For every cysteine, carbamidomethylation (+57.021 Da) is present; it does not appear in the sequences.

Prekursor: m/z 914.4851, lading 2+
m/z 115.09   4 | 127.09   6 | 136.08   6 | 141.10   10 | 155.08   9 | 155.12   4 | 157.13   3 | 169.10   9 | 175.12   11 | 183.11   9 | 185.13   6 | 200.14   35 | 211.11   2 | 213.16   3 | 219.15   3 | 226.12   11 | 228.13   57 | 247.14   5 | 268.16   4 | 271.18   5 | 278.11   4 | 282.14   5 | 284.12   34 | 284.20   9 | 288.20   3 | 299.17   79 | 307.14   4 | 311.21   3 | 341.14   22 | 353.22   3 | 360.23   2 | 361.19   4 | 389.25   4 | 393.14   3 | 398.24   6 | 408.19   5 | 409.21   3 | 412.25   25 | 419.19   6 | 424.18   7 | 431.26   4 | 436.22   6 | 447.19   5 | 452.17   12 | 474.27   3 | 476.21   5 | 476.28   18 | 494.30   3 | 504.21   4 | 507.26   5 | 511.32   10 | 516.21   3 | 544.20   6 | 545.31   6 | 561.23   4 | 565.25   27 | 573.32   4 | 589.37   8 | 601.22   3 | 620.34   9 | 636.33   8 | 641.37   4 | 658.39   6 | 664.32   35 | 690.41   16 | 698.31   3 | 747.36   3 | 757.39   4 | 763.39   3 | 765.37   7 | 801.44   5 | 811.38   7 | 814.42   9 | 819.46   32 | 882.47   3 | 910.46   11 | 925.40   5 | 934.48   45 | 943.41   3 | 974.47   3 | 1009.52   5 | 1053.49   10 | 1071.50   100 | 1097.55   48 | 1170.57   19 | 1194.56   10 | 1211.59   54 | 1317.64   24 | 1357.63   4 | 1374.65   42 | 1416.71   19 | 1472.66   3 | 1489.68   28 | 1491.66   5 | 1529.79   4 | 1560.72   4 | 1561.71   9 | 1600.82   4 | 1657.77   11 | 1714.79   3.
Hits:
1. NIAIVFVPCGHLVTCK (confident, 99%)
Elemental formula: C82H134N22O21S2
Order taken from the database: N1-I2, P8-C9, G10-H11, C15-K16
Annotated peaks:
- a2, 200.14
- b2-NH3, 211.11
- b2, 228.13
- a3, 271.18
- b3-NH3, 282.14
- internal AIV, 284.20
- b3, 299.17
- y2, 307.14
- internal IVF, 360.23
- y3, 408.19
- b4, 412.25
- internal PCGH, 452.17
- b5-NH3, 494.30
- y4, 507.26
- b5, 511.32
- internal PCGHL, 565.25
- y5, 620.34
- b6-NH3, 641.37
- b6, 658.39
- internal PCGHLV, 664.32
- y7, 814.42
- y9-H2O, 1053.49
- y9, 1071.50
- y10, 1170.57
- y11, 1317.64
- y12, 1416.71
- y13, 1529.79
- y14, 1600.82

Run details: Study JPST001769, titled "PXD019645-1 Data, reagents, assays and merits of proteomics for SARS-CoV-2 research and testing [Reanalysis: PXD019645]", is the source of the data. enzyme=trypsin. MS used: Orbitrap Fusion Lumos.